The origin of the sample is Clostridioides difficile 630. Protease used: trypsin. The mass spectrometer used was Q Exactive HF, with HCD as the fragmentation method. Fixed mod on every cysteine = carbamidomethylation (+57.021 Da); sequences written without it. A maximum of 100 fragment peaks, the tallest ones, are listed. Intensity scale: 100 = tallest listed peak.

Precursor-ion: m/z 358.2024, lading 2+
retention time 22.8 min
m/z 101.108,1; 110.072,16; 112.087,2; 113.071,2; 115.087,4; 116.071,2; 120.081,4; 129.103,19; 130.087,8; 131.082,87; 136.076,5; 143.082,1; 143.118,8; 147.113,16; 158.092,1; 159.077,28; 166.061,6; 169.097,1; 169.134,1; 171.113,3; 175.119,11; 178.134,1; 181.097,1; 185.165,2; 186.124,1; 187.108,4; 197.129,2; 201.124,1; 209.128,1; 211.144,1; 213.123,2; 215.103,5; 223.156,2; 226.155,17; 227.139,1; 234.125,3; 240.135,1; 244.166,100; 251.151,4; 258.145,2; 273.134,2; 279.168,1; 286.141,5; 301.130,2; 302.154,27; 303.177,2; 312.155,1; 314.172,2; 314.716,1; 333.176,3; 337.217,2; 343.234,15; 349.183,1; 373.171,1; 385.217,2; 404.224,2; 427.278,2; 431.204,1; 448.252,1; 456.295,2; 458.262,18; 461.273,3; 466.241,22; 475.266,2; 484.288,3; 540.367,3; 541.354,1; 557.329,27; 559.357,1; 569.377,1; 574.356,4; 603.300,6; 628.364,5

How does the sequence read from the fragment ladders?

Precursor (2+) at m/z 358.2024: neutral mass 714.390 Da.

We read the y series from the C-terminus, starting from water plus a proton (19.018):
y1 147.113: +128.095 = K
y2 244.166: +97.053 = P
y3 343.234: +99.068 = V
y4 458.262: +115.028 = D
y5 557.329: +99.067 = V
y6 628.364: +71.035 = A
Subtract the last y ion from the whole peptide (MH+): 87.03 = S

Reading the b ions from the N-terminus, with a proton (1.007) as the start:
b2 159.077: +158.070 = a mass that would fit A + S, or G + T
b3 258.145: +99.068 = V
b4 373.171: +115.026 = D
From: last b ion; to: whole peptide (MH+ - H2O); difference: 324.22 = a gap, not read here

Match: SAVDVPK, calculated mass 714.391 Da.

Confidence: 0.99
Assigned peaks: 101.11 imm(K), 129.10 y1-H2O, 130.09 y1-NH3, 131.08 a2, 143.12 int(AV-CO), 147.11 y1, 159.08 b2, 169.13 int(VP-CO), 171.11 int(AV), 187.11 int(VD-CO), 197.13 int(VP), 215.10 int(VD), 226.16 y2-H2O, 227.14 y2-NH3, 240.14 b3-H2O, 244.17 y2, 258.15 b3, 279.17 y5++, 286.14 int(AVD), 312.16 int(DVP), 314.17 int(VDV), 343.23 y3, 373.17 b4, 458.26 y4, 557.33 y5, 628.36 y6